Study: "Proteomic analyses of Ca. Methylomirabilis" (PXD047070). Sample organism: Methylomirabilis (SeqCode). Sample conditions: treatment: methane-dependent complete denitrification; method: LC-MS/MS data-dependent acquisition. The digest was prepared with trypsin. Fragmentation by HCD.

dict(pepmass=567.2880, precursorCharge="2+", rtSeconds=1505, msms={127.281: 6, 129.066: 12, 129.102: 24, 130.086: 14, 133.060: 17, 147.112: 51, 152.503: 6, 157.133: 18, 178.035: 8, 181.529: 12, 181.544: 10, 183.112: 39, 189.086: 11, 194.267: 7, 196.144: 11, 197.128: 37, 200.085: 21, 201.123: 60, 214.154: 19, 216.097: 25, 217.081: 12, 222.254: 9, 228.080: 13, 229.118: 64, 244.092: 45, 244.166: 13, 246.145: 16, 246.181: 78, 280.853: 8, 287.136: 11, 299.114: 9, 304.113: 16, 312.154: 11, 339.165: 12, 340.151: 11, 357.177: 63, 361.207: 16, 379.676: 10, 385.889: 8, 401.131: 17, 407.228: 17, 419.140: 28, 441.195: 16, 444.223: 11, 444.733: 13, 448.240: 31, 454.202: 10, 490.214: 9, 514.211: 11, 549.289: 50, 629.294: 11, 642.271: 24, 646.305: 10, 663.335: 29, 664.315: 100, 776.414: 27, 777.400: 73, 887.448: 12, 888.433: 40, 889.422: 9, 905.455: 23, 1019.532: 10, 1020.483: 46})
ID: LDQIDTSN[Deamidated]VK (very strong)
Mods: deamidation on N8 | Monoisotopic mass: 1132.5612 Da | Intensity explained: 63% | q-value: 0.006 | Protein: Methanol dehydrogenase large subunit (MxaF1) (mxaF, D5MI78) | Protein positions: 59-68 | Measured neutral mass: 1132.561 Da | Order not fixed by the main ion series: none
Matched peaks: 129.102 is y1-H2O; 130.086 is y1-NH3; 147.112 is y1; 189.086 is int. TS; 201.123 is a2; 216.097 is int. DQ-CO; 217.081 is int. DT; 229.118 is b2; 244.092 is int. DQ; 246.181 is y2; 304.113 is int. DTS; 339.165 is b3-H2O; 340.151 is b3-NH3; 357.177 is b3; 361.207 is y3; 419.140 is int. DTSN[Deamidated]; 444.223 is y8-H2O++; 448.240 is y4; 549.289 is y5; 646.305 is y6-H2O; 664.315 is y6; 777.400 is y7; 887.448 is y8-H2O; 888.433 is y8-NH3; 905.455 is y8; 1020.483 is y9